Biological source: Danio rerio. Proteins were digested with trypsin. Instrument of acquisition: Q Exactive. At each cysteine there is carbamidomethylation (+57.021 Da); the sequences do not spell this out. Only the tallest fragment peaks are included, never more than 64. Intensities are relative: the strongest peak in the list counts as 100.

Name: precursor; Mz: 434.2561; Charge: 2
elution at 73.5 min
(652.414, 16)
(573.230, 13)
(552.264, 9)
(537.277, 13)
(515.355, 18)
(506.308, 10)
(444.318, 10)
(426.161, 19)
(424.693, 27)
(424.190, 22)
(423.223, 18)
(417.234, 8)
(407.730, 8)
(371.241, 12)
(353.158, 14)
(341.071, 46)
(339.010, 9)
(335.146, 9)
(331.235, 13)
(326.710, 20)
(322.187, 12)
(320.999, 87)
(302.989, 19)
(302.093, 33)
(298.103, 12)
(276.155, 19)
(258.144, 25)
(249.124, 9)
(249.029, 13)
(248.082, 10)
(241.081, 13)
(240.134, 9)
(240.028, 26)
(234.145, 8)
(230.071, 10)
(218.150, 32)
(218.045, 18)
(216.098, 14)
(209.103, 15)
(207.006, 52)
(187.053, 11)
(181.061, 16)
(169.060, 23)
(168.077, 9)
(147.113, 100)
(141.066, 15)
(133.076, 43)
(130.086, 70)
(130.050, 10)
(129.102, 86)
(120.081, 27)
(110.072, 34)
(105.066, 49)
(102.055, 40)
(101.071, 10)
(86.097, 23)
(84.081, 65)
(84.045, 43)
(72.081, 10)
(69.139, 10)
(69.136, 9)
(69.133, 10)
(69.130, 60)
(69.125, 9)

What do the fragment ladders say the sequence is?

The 2+ precursor at m/z 434.2561 corresponds to a neutral mass of 866.498 Da.

Beginning at water plus a proton (19.018), read the y ions from the C-terminus:
y1 147.113: +128.095 = K
y2 218.150: +71.037 = A
y3 331.235: +113.085 = L/I
y4 444.318: +113.083 = L/I
y5 515.355: +71.037 = A
y6 652.414: +137.059 = H
Remaining mass between the last y ion and MH+: 215.09 = maybe N + T, or Q + S; order not shown

b ladder, starting at 1.007 for a proton, read from the N-terminus:
b2 216.098: +215.091 = maybe N + T, or Q + S; order not shown
b3 353.158: +137.060 = H
b4 424.190: +71.032 = A
b5 537.277: +113.087 = L/I
Gap from the last b ion to MH+ - H2O: 312.22 = possibly R + R

These steps get as far as (215.091 Da)HALLAK, leaving the gaps open. L is written for L/I.

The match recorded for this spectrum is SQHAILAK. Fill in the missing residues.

- SQ: calculated 215.091, observed 215.091
Calculated mass 866.497 Da; observed 866.498 Da.

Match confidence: 99%
Ions assigned: 147.113 (y1) | 218.150 (y2) | 331.235 (y3) | 444.318 (y4) | 515.355 (y5) | 652.414 (y6) | 326.710 (y6(2+)) | 216.098 (b2) | 353.158 (b3) | 424.190 (b4) | 537.277 (b5) | 129.102 (y1-18) | 130.086 (y1-17) | 335.146 (b3-18) | 322.187 (int. HAI) | 84.045 (imm Q-17) | 84.081 (imm K-17) | 86.097 (imm L/I) | 101.071 (imm Q) | 110.072 (imm H)